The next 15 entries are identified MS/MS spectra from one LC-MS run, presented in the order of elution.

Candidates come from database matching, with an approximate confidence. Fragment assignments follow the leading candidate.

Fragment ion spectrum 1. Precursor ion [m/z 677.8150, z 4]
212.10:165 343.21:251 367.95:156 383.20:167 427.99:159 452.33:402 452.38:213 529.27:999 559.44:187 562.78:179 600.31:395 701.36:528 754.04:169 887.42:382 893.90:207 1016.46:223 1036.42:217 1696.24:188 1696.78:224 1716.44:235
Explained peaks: 343.21 -> y3, 529.27 -> y5, 600.31 -> y6, 701.36 -> y7, 887.42 -> y9, 1016.46 -> y10, 212.10 -> b2-H2O, 383.20 -> internal PER
Hits: {"QTPERPKEDAGPQEEEGETAGEAPR": 0.90}

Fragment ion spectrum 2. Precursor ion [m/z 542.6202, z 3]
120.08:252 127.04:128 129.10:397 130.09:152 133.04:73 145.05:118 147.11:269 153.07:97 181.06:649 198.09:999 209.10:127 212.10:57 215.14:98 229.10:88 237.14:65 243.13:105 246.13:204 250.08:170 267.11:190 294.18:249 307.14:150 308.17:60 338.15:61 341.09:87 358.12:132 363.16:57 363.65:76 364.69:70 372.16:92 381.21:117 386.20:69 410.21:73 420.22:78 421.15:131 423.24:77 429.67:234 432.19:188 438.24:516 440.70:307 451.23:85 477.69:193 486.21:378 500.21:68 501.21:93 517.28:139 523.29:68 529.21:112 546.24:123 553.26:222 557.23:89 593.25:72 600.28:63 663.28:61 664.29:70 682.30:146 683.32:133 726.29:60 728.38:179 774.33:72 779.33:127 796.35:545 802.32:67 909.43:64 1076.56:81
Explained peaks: 147.11 -> y1, 307.14 -> y2, 420.22 -> y3, 517.28 -> y4, 728.38 -> y6, 364.69 -> y6^2, 1076.56 -> y9, 438.24 -> y11^3, 243.13 -> b2, 451.23 -> b4, 129.10 -> y1-H2O, 130.09 -> y1-NH3, 215.14 -> a2, 423.24 -> a4, 133.04 -> imm(C(cam))
Hits: {"IEAHVYGKPNPIC[Carbamidomethyl]K": 0.90}

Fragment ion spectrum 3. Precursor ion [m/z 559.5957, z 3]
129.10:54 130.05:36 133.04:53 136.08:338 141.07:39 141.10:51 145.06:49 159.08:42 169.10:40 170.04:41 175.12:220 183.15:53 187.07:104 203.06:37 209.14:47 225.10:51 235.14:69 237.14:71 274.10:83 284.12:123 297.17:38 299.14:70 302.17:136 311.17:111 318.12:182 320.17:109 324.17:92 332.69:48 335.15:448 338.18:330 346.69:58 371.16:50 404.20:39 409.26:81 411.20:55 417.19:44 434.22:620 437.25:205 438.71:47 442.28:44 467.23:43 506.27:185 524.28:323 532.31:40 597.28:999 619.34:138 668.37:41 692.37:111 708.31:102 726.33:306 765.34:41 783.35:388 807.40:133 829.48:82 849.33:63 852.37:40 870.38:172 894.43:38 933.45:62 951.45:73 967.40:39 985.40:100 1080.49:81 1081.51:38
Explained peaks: 175.12 -> y1, 335.15 -> y2, 434.22 -> y3, 597.28 -> y4, 299.14 -> y4^2, 726.33 -> y5, 783.35 -> y6, 870.38 -> y7, 985.40 -> y8, 338.18 -> b3, 437.25 -> b4, 524.28 -> b5, 311.17 -> b6^2, 692.37 -> b7, 346.69 -> b7^2, 807.40 -> b8, 404.20 -> b8^2, 894.43 -> b9, 951.45 -> b10, 1080.49 -> b11, 318.12 -> y2-NH3, 417.19 -> y3-NH3, 708.31 -> y5-H2O, 852.37 -> y7-H2O, 967.40 -> y8-H2O, 320.17 -> b3-H2O, 506.27 -> b5-H2O, 302.17 -> b6-H2O^2, 438.71 -> b9-H2O^2, 933.45 -> b10-H2O, 467.23 -> b10-H2O^2, 409.26 -> a4, 141.10 -> internal PA-CO, 145.06 -> internal SG, 159.08 -> internal AD-CO, 169.10 -> internal PA, 187.07 -> internal AD, 209.14 -> internal HV-CO, 225.10 -> internal SH, 237.14 -> internal HV, 274.10 -> internal ADS, 284.12 -> internal PAD, 324.17 -> internal SHV, 371.16 -> internal SPAD, 411.20 -> internal SHVS, 133.04 -> imm(C(cam)), 136.08 -> imm(Y)
Hits: {"LSHVSPADSGEYVC[Carbamidomethyl]R": 0.99}

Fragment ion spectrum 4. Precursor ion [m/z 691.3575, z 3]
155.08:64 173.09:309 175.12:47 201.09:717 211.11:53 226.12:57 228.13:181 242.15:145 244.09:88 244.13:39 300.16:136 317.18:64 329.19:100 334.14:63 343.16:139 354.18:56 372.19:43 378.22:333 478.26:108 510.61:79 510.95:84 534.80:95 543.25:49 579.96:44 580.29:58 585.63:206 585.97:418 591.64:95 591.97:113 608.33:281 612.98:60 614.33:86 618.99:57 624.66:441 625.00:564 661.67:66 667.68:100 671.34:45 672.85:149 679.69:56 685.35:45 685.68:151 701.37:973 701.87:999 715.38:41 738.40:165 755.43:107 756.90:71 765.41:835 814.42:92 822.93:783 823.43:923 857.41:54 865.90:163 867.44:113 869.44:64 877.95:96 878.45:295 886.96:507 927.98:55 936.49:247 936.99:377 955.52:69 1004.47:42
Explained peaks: 175.12 -> y1, 329.19 -> y3, 755.43 -> y8, 378.22 -> y8^2, 955.52 -> y10, 478.26 -> y10^2, 534.80 -> y11^2, 608.33 -> y12^2, 672.85 -> y13^2, 701.37 -> y14^2, 765.41 -> y15^2, 822.93 -> y16^2, 886.96 -> y17^2, 591.64 -> y17^3, 936.49 -> y18^2, 624.66 -> y18^3, 667.68 -> y19^3, 201.09 -> b2, 300.16 -> b3, 543.25 -> b5, 671.34 -> b6, 1004.47 -> b9, 738.40 -> y8-NH3, 867.44 -> y9-NH3, 756.90 -> y15-NH3^2, 814.42 -> y16-NH3^2, 877.95 -> y17-H2O^2, 878.45 -> y17-NH3^2, 927.98 -> y18-NH3^2, 173.09 -> a2, 685.35 -> p-H2O^3, 685.68 -> p-NH3^3, 155.08 -> internal GP, 228.13 -> internal VQ, 244.09 -> internal QD, 244.13 -> internal DK, 334.14 -> internal GEF, 343.16 -> internal VQD, 372.19 -> internal QDK, 591.97 -> y17^3 13C, 625.00 -> y18^3 13C, 701.87 -> y14^2 13C, 823.43 -> y16^2 13C, 936.99 -> y18^2 13C
Hits: {"AEVQDKGEFLAEGGGVRGPR": 0.99}

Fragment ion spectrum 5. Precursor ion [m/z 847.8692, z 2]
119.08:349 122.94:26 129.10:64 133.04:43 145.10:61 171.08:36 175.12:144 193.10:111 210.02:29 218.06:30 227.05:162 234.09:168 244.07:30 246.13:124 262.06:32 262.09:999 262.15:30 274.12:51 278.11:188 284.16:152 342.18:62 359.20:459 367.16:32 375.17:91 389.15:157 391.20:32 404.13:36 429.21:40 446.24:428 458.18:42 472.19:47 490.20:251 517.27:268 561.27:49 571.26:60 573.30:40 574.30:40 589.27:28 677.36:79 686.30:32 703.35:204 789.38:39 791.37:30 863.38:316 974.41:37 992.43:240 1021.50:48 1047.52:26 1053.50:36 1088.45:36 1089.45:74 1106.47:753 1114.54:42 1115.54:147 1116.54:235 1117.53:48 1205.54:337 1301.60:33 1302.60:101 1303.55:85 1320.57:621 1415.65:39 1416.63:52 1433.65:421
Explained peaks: 175.12 -> y1, 262.15 -> y2, 359.20 -> y3, 446.24 -> y4, 517.27 -> y5, 703.35 -> y6, 863.38 -> y7, 992.43 -> y8, 1106.47 -> y9, 1205.54 -> y10, 1320.57 -> y11, 1433.65 -> y12, 262.09 -> b2, 375.17 -> b3, 490.20 -> b4, 589.27 -> b5, 342.18 -> y3-NH3, 974.41 -> y8-H2O, 1088.45 -> y9-H2O, 1089.45 -> y9-NH3, 1416.63 -> y12-NH3, 244.07 -> b2-H2O, 472.19 -> b4-H2O, 234.09 -> a2, 561.27 -> a5, 246.13 -> internal C[Carbamidomethyl]I-CO, 274.12 -> internal C[Carbamidomethyl]I, 389.15 -> internal C[Carbamidomethyl]ID, 404.13 -> internal NEC[Carbamidomethyl], 133.04 -> imm(C(cam))
Hits: {"TC[Carbamidomethyl]IDVNEC[Carbamidomethyl]WASPSR": 0.99}

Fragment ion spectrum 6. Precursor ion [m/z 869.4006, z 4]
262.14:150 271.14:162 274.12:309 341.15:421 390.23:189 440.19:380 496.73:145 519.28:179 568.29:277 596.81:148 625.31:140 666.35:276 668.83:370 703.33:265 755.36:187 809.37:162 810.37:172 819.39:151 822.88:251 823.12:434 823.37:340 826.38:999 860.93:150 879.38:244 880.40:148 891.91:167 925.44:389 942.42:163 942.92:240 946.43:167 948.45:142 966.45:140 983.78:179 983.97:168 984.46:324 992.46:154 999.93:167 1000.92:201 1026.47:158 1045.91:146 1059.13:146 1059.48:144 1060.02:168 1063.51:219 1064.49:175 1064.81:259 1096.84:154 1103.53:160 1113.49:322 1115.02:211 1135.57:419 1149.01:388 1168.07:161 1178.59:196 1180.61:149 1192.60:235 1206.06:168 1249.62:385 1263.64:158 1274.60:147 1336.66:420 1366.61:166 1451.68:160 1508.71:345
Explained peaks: 262.14 -> y2, 390.23 -> y3, 519.28 -> y4, 666.35 -> y5, 826.38 -> y6, 925.44 -> y7, 1135.57 -> y9, 568.29 -> y9^2, 1192.60 -> y10, 596.81 -> y10^2, 1336.66 -> y12, 668.83 -> y12^2, 1451.68 -> y13, 1508.71 -> y14, 942.42 -> y17^2, 999.93 -> y18^2, 1149.01 -> y22^2, 1026.47 -> y29^3, 1064.49 -> y30^3, 1096.84 -> y31^3, 822.88 -> y31^4, 1249.62 -> b12, 625.31 -> b12^2, 1113.49 -> b22^2, 810.37 -> y15-NH3^2, 274.12 -> internal LC[Carbamidomethyl], 341.15 -> internal PNE, 823.12 -> y31^4 13C, 823.37 -> y31^4 13C2, 942.92 -> y17^2 13C
Hits: {"VSPNELC[Carbamidomethyl]AGHLAGGIDSC[Carbamidomethyl]QGDSGGPLVC[Carbamidomethyl]FEKDK": 0.99}

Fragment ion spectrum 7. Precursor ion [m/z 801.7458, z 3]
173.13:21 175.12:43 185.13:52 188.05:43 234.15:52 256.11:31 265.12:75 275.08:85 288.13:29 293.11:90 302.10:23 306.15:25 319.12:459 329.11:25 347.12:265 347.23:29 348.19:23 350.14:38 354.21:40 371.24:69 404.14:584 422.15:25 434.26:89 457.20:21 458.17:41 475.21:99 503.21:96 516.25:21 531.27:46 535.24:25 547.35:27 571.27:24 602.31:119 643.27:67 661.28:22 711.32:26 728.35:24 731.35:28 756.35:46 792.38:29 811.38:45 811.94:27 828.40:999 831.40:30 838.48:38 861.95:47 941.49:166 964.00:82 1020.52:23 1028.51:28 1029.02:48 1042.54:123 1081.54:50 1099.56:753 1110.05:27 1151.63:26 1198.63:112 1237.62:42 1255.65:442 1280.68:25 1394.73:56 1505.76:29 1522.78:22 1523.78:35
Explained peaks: 234.15 -> y2, 347.23 -> y3, 434.26 -> y4, 547.35 -> y5, 838.48 -> y7, 1151.63 -> y10, 1280.68 -> y11, 1394.73 -> y12, 1522.78 -> y13, 861.95 -> y15^2, 964.00 -> y17^2, 1028.51 -> y18^2, 1110.05 -> y19^2, 185.13 -> b2, 348.19 -> b3, 1029.02 -> b18^2, 1505.76 -> y13-NH3, 516.25 -> b5-H2O, 1523.78 -> y13 13C
Hits: {"AIYEGFTVQNEANKYQISLSK": 0.90}

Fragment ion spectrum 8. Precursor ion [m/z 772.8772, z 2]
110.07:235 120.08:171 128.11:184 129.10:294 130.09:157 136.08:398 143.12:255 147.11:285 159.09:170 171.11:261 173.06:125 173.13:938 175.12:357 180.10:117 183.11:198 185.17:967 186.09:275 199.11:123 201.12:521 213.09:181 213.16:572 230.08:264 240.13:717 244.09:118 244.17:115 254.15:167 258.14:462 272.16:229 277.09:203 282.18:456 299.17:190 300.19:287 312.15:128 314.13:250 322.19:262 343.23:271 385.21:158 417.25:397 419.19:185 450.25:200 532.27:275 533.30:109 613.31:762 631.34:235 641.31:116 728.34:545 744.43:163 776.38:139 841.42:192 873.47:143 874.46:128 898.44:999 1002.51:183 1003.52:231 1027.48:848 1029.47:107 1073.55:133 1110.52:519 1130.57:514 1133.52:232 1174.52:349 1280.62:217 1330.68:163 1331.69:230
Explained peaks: 175.12 -> y1, 322.19 -> y2, 450.25 -> y3, 613.31 -> y4, 728.34 -> y5, 841.42 -> y6, 898.44 -> y7, 1027.48 -> y8, 1174.52 -> y9, 201.12 -> b2, 258.14 -> b3, 1110.52 -> y9-CH4SO, 1280.62 -> y11-CH4SO, 183.11 -> b2-H2O, 240.13 -> b3-H2O, 173.13 -> a2, 143.12 -> internal GL-CO, 171.11 -> internal GL, 254.15 -> internal TGL-H2O, 272.16 -> internal TGL, 277.09 -> internal M[Oxidation]E, 419.19 -> internal TGLM[Oxidation], 120.08 -> imm(F), 136.08 -> imm(Y)
Hits: {"VTGLM[Oxidation]EGLDYQFR": 0.99}

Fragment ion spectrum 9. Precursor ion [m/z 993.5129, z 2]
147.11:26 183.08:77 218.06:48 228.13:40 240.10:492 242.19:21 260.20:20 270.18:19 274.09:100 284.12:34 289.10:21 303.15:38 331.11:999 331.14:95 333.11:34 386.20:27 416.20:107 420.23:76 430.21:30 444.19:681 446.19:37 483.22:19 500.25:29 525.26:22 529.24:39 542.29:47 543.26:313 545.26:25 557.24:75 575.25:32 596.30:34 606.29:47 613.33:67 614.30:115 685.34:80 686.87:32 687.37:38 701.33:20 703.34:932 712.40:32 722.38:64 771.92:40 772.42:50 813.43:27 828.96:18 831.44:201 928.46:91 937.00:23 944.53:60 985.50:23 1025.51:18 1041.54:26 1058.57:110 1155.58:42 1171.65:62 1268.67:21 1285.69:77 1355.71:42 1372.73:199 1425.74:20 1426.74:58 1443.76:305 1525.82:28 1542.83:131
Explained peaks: 147.11 -> y1, 260.20 -> y2, 420.23 -> y3, 606.29 -> y5, 703.34 -> y6, 831.44 -> y7, 944.53 -> y8, 1058.57 -> y9, 1171.65 -> y10, 1285.69 -> y11, 1372.73 -> y12, 686.87 -> y12^2, 1443.76 -> y13, 722.38 -> y13^2, 1542.83 -> y14, 771.92 -> y14^2, 937.00 -> y17^2, 274.09 -> b2, 331.11 -> b3, 444.19 -> b4, 543.26 -> b5, 614.30 -> b6, 701.33 -> b7, 928.46 -> b9, 1155.58 -> b11, 242.19 -> y2-H2O, 685.34 -> y6-H2O, 813.43 -> y7-H2O, 1041.54 -> y9-NH3, 1268.67 -> y11-NH3, 1355.71 -> y12-NH3, 1425.74 -> y13-H2O, 1426.74 -> y13-NH3, 1525.82 -> y14-NH3, 416.20 -> a4, 218.06 -> internal C[Carbamidomethyl]G, 228.13 -> internal NL, 270.18 -> internal GLV, 284.12 -> internal PGE, 331.14 -> internal C[Carbamidomethyl]GL, 386.20 -> internal ASNL, 430.21 -> internal C[Carbamidomethyl]GLV, 557.24 -> internal PGEC[Carbamidomethyl]L, 687.37 -> y12^2 13C, 772.42 -> y14^2 13C
Hits: {"[Acetyl]-AC[Carbamidomethyl]GLVASNLNLKPGEC[Carbamidomethyl]LK": 0.99}

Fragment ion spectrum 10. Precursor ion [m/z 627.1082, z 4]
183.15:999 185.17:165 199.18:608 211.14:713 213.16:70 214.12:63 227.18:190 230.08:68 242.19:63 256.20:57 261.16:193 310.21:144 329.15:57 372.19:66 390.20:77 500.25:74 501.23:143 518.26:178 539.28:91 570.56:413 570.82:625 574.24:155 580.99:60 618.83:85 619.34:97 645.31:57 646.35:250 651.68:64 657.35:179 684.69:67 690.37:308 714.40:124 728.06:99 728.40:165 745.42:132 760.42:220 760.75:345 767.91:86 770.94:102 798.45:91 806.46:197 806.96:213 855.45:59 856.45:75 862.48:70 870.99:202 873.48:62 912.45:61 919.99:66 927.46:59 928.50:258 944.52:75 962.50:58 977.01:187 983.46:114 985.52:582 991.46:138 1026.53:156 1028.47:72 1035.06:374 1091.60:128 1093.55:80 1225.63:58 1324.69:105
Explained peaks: 261.16 -> y2, 390.20 -> y3, 518.26 -> y4, 646.35 -> y5, 745.42 -> y6, 873.48 -> y7, 944.52 -> y8, 714.40 -> y12^2, 770.94 -> y13^2, 806.46 -> y14^2, 870.99 -> y15^2, 580.99 -> y15^3, 928.50 -> y16^2, 619.34 -> y16^3, 985.52 -> y17^2, 657.35 -> y17^3, 1035.06 -> y18^2, 690.37 -> y18^3, 1091.60 -> y19^2, 728.06 -> y19^3, 760.42 -> y20^3, 570.56 -> y20^4, 227.18 -> b2, 372.19 -> y3-H2O, 500.25 -> y4-H2O, 501.23 -> y4-NH3, 728.40 -> y6-NH3, 856.45 -> y7-NH3, 862.48 -> y15-NH3^2, 919.99 -> y16-NH3^2, 977.01 -> y17-NH3^2, 1026.53 -> y18-NH3^2, 199.18 -> a2, 183.15 -> internal LP-CO, 185.17 -> internal LV-CO, 211.14 -> internal LP, 213.16 -> internal LV, 214.12 -> internal VN, 230.08 -> internal ND, 310.21 -> internal PLV, 329.15 -> internal VND, 539.28 -> internal PLVND, 570.82 -> y20^4 13C, 760.75 -> y20^3 13C, 806.96 -> y14^2 13C
Hits: {"LLPLVNDEALIRDVAQVKQENK": 0.99}

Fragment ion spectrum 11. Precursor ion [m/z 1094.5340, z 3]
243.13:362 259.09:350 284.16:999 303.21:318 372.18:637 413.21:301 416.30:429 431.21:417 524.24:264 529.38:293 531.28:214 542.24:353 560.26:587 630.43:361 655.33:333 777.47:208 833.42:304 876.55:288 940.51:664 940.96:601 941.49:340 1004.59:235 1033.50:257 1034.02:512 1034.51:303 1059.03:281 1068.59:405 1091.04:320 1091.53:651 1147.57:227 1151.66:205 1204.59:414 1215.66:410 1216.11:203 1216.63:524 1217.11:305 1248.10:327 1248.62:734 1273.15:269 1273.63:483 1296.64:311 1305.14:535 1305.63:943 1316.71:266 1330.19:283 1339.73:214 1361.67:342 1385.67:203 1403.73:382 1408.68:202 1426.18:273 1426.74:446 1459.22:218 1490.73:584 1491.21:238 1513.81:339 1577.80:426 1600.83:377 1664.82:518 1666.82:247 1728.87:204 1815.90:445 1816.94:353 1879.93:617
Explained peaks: 303.21 -> y2, 416.30 -> y3, 529.38 -> y4, 630.43 -> y5, 777.47 -> y6, 1068.59 -> y8, 1215.66 -> y9, 1316.71 -> y10, 1403.73 -> y11, 1577.80 -> y13, 1664.82 -> y14, 1879.93 -> y16, 1033.50 -> y18^2, 1091.04 -> y19^2, 1147.57 -> y20^2, 1204.59 -> y21^2, 1248.10 -> y22^2, 1305.14 -> y23^2, 1361.67 -> y24^2, 1426.18 -> y25^2, 1490.73 -> y26^2, 431.21 -> b4, 560.26 -> b5, 1004.59 -> y8-CH4SO, 1151.66 -> y9-CH4SO, 1339.73 -> y11-CH4SO, 1513.81 -> y13-CH4SO, 1600.83 -> y14-CH4SO, 1059.03 -> y19-CH4SO^2, 1216.11 -> y22-CH4SO^2, 1296.64 -> y23-NH3^2, 284.16 -> b3-H2O, 413.21 -> b4-H2O, 542.24 -> b5-H2O, 655.33 -> b6-H2O, 1385.67 -> b13-NH3, 243.13 -> internal IE, 259.09 -> internal EE, 372.18 -> internal IEE, 1091.53 -> y19^2 13C
Hits: {"TSIEELNSNIDSVSQSSSSTFQYM[Oxidation]TLLKR": 0.99}

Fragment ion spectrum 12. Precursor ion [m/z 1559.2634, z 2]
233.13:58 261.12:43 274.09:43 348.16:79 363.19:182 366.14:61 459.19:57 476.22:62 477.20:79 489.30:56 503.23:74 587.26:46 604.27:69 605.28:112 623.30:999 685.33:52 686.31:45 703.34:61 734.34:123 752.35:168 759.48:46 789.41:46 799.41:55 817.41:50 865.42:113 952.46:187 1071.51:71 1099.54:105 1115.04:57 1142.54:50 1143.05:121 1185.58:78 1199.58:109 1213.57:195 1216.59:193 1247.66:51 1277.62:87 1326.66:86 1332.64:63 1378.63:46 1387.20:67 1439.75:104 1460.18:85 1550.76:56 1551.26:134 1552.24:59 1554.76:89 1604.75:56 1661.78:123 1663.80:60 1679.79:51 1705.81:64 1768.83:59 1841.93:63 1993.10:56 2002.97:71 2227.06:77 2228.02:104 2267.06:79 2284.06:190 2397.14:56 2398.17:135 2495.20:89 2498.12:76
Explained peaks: 363.19 -> y3, 623.30 -> y5, 752.35 -> y6, 865.42 -> y7, 952.46 -> y8, 1099.54 -> y9, 1213.57 -> y10, 1326.66 -> y11, 1439.75 -> y12, 1554.76 -> y13, 2227.06 -> y19, 2284.06 -> y20, 1142.54 -> y20^2, 2397.14 -> y21, 2495.20 -> b23, 605.28 -> y5-H2O, 734.34 -> y6-H2O, 2267.06 -> y20-NH3, 604.27 -> b6-H2O, 703.34 -> b7-H2O, 817.41 -> b8-NH3, 1661.78 -> b16-NH3, 1550.76 -> p-NH3^2, 233.13 -> internal PY-CO, 261.12 -> internal PY, 348.16 -> internal PYS, 477.20 -> internal EPYS, 1143.05 -> y20^2 13C, 1551.26 -> p-NH3^2 13C
Hits: {"TVSYNGVLGPEC[Carbamidomethyl]GTKDLLNFSLEPYSEK": 0.90}

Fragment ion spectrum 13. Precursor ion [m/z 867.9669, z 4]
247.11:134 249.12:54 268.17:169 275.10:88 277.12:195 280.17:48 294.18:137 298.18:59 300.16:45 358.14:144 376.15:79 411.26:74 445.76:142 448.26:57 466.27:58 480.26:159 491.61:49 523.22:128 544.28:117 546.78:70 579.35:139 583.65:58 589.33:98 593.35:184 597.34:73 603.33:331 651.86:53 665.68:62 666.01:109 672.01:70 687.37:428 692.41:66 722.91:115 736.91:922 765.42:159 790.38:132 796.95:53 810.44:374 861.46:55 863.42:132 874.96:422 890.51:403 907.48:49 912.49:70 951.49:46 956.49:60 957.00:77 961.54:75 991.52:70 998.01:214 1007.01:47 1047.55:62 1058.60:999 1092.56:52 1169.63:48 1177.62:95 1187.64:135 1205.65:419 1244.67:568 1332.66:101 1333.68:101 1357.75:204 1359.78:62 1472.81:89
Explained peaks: 294.18 -> y2, 480.26 -> y3, 593.35 -> y4, 692.41 -> y5, 890.51 -> y7, 445.76 -> y7^2, 1058.60 -> y9, 1187.64 -> y10, 1244.67 -> y11, 1357.75 -> y12, 907.48 -> b8, 1092.56 -> b10, 546.78 -> b10^2, 1205.65 -> b11, 603.33 -> b11^2, 651.86 -> b12^2, 687.37 -> b13^2, 1472.81 -> b14, 736.91 -> b14^2, 491.61 -> b14^3, 810.44 -> b15^2, 874.96 -> b16^2, 583.65 -> b16^3, 956.49 -> b17^2, 1007.01 -> b18^2, 1169.63 -> y10-H2O, 998.01 -> b18-H2O^2, 1047.55 -> b19-H2O^2, 249.12 -> internal FE-CO, 268.17 -> internal GLP, 277.12 -> internal FE, 280.17 -> internal PTV-H2O, 298.18 -> internal PTV, 300.16 -> internal LGE, 411.26 -> internal PTVL, 466.27 -> internal PAPTV, 544.28 -> internal PAVFE, 579.35 -> internal PAPTVL, 597.34 -> internal PTVLW, 957.00 -> b17^2 13C
Hits: {"TLKPVHC[Carbamidomethyl]AQGLPAVFEYTVLGEPAPTVLWFK": 0.99}

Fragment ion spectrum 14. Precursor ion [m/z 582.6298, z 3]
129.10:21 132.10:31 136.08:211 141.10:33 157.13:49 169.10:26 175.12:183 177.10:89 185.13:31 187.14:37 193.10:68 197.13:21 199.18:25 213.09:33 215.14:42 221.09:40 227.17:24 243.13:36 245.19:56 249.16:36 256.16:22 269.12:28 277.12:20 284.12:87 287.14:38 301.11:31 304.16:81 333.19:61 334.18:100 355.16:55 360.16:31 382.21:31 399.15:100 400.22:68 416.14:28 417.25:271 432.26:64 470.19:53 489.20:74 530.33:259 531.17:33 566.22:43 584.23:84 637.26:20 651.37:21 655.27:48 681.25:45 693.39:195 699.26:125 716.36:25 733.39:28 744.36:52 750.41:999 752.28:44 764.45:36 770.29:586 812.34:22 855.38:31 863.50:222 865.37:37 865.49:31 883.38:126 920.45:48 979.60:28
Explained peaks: 175.12 -> y1, 304.16 -> y2, 417.25 -> y3, 530.33 -> y4, 693.39 -> y5, 750.41 -> y6, 863.50 -> y7, 169.10 -> b2, 355.16 -> b4, 470.19 -> b5, 584.23 -> b7, 655.27 -> b8, 770.29 -> b9, 883.38 -> b10, 287.14 -> y2-NH3, 400.22 -> y3-NH3, 733.39 -> y6-NH3, 566.22 -> b7-H2O, 637.26 -> b8-H2O, 752.28 -> b9-H2O, 865.37 -> b10-H2O, 141.10 -> a2, 855.38 -> a10, 193.10 -> internal GY-CO, 199.18 -> internal IL-CO, 215.14 -> internal LE-CO, 221.09 -> internal GY, 227.17 -> internal IL, 243.13 -> internal LE, 284.12 -> internal PAD, 301.11 -> internal DGGA, 334.18 -> internal LGY, 399.15 -> internal PADD, 136.08 -> imm(Y)
Hits: {"APADDGGADILGYILER": 0.99}

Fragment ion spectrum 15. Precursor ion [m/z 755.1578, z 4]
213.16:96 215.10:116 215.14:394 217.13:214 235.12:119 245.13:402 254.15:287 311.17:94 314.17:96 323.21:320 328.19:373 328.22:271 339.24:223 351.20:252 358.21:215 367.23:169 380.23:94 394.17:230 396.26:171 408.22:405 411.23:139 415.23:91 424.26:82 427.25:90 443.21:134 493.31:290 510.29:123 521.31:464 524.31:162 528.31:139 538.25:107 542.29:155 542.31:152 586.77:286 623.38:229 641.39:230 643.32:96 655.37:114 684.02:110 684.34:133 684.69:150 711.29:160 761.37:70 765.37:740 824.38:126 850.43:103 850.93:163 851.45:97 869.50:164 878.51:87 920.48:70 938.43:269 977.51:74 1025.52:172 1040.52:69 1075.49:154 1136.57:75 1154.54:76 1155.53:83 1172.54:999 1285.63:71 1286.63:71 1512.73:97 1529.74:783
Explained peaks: 394.17 -> y3, 711.29 -> y6, 824.38 -> y7, 938.43 -> y8, 1075.49 -> y9, 538.25 -> y9^2, 1172.54 -> y10, 586.77 -> y10^2, 1285.63 -> y11, 643.32 -> y11^2, 1529.74 -> y13, 765.37 -> y13^2, 850.43 -> y15^2, 1025.52 -> y19^2, 684.02 -> y19^3, 215.14 -> b2, 328.22 -> b3, 542.31 -> b5, 641.39 -> b6, 869.50 -> b8, 1154.54 -> y10-H2O, 1155.53 -> y10-NH3, 1512.73 -> y13-NH3, 524.31 -> b5-H2O, 623.38 -> b6-H2O, 213.16 -> internal IV, 215.10 -> internal VD, 217.13 -> internal PF-CO, 235.12 -> internal PH, 245.13 -> internal PF, 254.15 -> internal VPG, 311.17 -> internal GPVG, 314.17 -> internal VDV, 328.19 -> internal IVD, 351.20 -> internal VPGP, 358.21 -> internal IPF, 367.23 -> internal PVGI, 408.22 -> internal PGPVG, 427.25 -> internal IVDV, 521.31 -> internal PGPVGI, 850.93 -> y15^2 13C, 1286.63 -> y11 13C
Hits: {"TIIVDVLDVPGPVGIPFLPHNLTTDSC[Carbamidomethyl]K": 0.99}

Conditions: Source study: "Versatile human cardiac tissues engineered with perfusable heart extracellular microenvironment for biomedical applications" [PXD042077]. The sample was sourced from Sus scrofa domesticus. Experimental condition: material: decellularized heart extracellular matrix hydrogel. Digestion was done with trypsin. MS2 spectra: HCD, acquired on Q Exactive HF.